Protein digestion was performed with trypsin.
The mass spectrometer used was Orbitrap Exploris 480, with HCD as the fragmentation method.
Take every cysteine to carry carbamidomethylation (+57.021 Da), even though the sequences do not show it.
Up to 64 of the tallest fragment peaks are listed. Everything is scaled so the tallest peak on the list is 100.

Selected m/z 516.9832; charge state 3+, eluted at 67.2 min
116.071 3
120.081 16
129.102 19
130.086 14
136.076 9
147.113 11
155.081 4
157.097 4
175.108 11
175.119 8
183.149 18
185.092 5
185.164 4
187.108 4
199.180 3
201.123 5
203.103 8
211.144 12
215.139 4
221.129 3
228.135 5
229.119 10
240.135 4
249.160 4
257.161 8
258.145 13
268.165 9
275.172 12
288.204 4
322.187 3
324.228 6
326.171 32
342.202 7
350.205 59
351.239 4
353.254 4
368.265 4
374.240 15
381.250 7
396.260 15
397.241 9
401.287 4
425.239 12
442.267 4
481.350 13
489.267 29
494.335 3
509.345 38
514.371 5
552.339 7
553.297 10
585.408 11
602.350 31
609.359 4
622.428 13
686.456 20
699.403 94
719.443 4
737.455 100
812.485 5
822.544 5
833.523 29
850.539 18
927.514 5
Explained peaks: 147.113 y1 +K | 275.172 y2 +Q | 374.240 y3 +V | 489.267 y4 +D | 602.350 y5 +L | 699.403 y6 +P | 350.205 y6(2+) | 812.485 y7 +L | 927.514 y8 +D | 396.260 b4 | 509.345 b5 +L | 622.428 b6 +L | 737.455 b7 +D | 850.539 b8 +L | 129.102 y1-H2O | 130.086 y1-NH3 | 257.161 y2-H2O | 258.145 y2-NH3 | 719.443 b7-H2O | 368.265 a4 | 481.350 a5 | 822.544 a8 | 155.081 internal GP | 183.149 internal PI-CO | 201.123 internal LD-CO | 211.144 internal PI | 228.135 internal VQ | 229.119 internal LD | 268.165 internal GPI | 324.228 internal PIL | 326.171 internal DLP | 342.202 internal LLD | 381.250 internal GPIL | 425.239 internal PLDV | 552.339 internal PILLD | 553.297 internal PLDVQ
Top candidate: KGPILLDLPLDVQK, probability 99%
Formula: C72H125N17O20 | Monoisotopic mass: 1547.9287 Da | Bond coverage: 10 of 13 | Residues whose order the peaks leave open: K1-I4